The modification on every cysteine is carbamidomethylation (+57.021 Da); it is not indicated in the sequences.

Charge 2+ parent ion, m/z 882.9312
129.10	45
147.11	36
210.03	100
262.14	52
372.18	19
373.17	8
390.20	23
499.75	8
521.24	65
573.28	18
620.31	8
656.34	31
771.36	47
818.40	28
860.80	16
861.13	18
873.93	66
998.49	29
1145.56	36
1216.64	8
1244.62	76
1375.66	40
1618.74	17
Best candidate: ERLAADDLNFVMQDK
Posterior probability: 99%
Modified residues: none; Elemental formula: C75H121N21O26S; Calculated mass: 1763.8512 Da; Protein match: Bifunctional protein GlmU (glmU, Q88BX6); Protein positions: 61-75; Species: Pseudomonas putida; Observed mass: 1763.848 Da
Assigned peaks:
y(1)-18 129.10
y(1) 147.11
y(2) 262.14
y(3)-18 372.18
y(3)-17 373.17
y(3) 390.20
b(9)(2+) 499.75
y(4) 521.24
b(10)(2+) 573.28
y(5) 620.31
b(6) 656.34
b(7) 771.36
y(14)(2+) 818.40
prec-18(2+) 873.93
b(9) 998.49
b(10) 1145.56
a(11) 1216.64
b(11) 1244.62
b(12) 1375.66
b(14) 1618.74

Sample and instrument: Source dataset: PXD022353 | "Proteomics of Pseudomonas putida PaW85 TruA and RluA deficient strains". Sample: Pseudomonas putida KT2440. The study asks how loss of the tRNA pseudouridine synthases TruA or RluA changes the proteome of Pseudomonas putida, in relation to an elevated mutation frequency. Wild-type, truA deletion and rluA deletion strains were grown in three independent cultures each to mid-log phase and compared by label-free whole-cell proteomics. Sample conditions: strain: PaW85 (KT2440 isogenic); material: whole cells; genotype: truA deletion; medium: M9 glucose + casamino acids; time: mid-log phase. Protease: trypsin. Instrument | LTQ Orbitrap XL.